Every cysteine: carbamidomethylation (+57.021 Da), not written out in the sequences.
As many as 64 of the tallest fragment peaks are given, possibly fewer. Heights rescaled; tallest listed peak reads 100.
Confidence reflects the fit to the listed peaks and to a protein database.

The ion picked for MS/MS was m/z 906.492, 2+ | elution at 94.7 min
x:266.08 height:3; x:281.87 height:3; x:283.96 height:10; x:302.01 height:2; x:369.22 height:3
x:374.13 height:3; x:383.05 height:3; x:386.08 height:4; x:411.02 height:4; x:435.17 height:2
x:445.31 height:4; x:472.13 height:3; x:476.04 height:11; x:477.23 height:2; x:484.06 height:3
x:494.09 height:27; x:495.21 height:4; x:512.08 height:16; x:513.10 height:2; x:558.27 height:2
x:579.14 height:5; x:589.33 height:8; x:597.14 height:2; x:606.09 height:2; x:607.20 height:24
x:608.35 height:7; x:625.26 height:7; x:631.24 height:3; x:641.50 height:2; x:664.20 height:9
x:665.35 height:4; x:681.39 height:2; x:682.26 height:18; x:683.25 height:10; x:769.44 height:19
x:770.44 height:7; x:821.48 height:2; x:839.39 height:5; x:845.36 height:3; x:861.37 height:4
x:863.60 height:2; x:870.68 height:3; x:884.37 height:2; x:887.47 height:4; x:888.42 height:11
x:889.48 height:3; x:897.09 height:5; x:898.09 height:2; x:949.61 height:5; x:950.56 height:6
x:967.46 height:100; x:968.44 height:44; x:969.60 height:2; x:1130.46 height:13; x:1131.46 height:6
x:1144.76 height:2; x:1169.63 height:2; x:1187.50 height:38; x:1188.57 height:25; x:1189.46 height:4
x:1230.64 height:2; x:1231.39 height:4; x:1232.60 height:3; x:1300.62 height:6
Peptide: [-17.0265]-QVAETIGYPTPNLAARK, probability 99%
Monoisotopic mass: 1810.9577 Da
Bond coverage: 9 of 16
Source protein: Spermidine/putrescine-binding periplasmic protein (potD, P0AFK9)
Protein's organism: Escherichia coli
Order not fixed by the main ion series: Q1-E4, P9-T10, P11-N12, A15-K17
What each peak is:
967.46 y9
968.44 y9 M+1
1187.50 y11
494.09 b5-H2O
1188.57 y11 M+1
607.20 b6-H2O
769.44 y7
682.26 b7
512.08 b5
1130.46 y10
683.25 b7 M+1
664.20 b7-H2O
608.35 b6-H2O M+1
770.44 y7 M+1
625.26 b6
1131.46 y10 M+1
1300.62 y12
411.02 b4
445.31 y4
374.13 y3
383.05 a4
845.36 b8
1169.63 y11-H2O
513.10 b5 M+1
597.14 a6
558.27 y5

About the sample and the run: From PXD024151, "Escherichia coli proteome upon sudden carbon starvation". Sample from Escherichia coli. Sample conditions: material: cells. Proteins were cut into peptides with trypsin. The peptide ions were fragmented by CID; the mass spectrometer was LTQ Orbitrap Elite. Fragment tolerance: 0.5 m/z.